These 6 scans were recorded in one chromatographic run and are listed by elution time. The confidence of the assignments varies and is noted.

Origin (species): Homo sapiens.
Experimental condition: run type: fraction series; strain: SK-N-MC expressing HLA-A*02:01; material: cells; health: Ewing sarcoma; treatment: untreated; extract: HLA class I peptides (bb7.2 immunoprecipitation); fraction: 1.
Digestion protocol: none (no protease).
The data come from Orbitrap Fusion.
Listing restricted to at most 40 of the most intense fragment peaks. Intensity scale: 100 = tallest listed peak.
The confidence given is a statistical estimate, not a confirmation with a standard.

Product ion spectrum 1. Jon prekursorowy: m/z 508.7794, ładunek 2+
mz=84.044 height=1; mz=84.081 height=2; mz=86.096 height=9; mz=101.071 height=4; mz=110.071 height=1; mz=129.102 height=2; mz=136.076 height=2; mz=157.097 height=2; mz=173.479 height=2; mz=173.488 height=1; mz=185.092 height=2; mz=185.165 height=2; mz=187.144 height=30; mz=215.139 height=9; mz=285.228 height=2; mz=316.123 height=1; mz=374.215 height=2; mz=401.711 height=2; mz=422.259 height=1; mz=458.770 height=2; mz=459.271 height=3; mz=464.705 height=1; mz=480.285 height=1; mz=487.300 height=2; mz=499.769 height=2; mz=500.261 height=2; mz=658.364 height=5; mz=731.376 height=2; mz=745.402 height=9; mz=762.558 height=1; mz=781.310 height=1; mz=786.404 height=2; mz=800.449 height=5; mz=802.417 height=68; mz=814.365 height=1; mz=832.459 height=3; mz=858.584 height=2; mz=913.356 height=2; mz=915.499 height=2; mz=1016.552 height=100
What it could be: no reliable match

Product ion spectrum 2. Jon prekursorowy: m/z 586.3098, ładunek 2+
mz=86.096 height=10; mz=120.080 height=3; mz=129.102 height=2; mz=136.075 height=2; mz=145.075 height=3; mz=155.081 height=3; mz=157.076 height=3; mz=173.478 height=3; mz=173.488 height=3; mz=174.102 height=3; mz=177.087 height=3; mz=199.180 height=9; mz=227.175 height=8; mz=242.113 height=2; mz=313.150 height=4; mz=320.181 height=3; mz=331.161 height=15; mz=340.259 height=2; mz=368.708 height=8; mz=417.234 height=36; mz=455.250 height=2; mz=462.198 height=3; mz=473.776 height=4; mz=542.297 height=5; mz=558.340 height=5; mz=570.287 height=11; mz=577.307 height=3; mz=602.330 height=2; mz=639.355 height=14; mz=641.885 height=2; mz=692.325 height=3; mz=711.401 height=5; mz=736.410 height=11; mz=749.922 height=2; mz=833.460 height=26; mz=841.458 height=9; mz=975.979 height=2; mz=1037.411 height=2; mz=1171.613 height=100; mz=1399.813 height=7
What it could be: not identified

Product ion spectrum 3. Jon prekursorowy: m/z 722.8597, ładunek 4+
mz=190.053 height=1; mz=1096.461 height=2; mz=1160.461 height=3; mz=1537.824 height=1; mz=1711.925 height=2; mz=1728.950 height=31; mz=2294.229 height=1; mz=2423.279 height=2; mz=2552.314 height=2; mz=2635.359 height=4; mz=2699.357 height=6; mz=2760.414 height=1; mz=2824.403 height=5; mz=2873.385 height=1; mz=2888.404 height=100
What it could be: none found

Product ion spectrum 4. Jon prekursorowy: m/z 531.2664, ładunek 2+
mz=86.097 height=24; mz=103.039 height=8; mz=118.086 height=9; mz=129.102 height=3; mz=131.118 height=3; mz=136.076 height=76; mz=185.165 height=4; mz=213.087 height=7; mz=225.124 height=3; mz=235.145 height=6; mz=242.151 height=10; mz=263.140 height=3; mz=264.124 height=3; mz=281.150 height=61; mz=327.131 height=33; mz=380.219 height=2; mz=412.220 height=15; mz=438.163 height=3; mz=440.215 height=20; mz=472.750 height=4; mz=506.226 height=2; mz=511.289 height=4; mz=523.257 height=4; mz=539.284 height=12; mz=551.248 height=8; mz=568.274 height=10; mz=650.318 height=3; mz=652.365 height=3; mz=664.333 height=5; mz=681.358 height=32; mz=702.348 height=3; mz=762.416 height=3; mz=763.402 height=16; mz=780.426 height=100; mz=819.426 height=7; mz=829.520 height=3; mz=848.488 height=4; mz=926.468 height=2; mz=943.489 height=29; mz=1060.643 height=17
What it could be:
  DPNLQVYNV (prob. 65%)
  DPNLQVNYV (prob. 20%)
Ions assigned, assuming the first: imm(L/I) = 86.097, y_1 = 118.086, imm(Y) = 136.076, b_2 = 213.087, b_3 = 327.131, a_4 = 412.220, b_4 = 440.215, b_5-NH3 = 551.248, b_5 = 568.274, b_6-NH3 = 650.318

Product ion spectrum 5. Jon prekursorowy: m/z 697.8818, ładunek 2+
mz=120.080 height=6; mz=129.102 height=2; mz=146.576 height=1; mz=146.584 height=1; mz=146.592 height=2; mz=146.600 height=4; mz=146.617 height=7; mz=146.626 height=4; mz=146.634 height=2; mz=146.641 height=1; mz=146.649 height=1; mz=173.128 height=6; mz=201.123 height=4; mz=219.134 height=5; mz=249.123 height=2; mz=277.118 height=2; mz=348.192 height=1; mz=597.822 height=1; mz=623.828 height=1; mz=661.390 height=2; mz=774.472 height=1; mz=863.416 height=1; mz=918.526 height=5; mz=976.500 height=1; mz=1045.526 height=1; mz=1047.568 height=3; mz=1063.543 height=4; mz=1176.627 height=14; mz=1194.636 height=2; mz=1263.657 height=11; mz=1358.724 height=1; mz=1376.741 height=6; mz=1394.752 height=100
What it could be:
  SLFEGSLSKNLSL (prob. 99%)
Modifications: none | Theoretical neutral mass: 1393.7453 Da | Share of listed intensity explained: 81% | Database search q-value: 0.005 | Organism: Homo sapiens
Ions assigned: imm(F) = 120.080, a_2 = 173.128, b_2 = 201.123, y_2 = 219.134, b_3 = 348.192, y_11^2+ = 597.822, y_6 = 661.390, y_7 = 774.472, y_9 = 918.526, b_10-H2O = 1045.526, y_10 = 1047.568, b_10 = 1063.543, b_11 = 1176.627, y_11 = 1194.636, b_12 = 1263.657, precursor = 1394.752

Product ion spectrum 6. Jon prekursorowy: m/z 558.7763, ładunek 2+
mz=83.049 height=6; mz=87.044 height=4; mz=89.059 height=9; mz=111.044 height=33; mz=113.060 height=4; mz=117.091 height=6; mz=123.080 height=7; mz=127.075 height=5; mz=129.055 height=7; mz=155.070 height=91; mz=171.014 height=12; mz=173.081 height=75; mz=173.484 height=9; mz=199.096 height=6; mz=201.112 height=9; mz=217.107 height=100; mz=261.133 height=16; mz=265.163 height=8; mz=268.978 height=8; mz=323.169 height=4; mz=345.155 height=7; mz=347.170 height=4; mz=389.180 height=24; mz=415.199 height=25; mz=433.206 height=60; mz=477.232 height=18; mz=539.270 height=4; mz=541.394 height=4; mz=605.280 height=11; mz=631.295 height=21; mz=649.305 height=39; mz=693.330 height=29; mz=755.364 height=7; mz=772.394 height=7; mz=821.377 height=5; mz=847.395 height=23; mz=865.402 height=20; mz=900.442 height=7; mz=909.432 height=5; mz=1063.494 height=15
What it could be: no confident match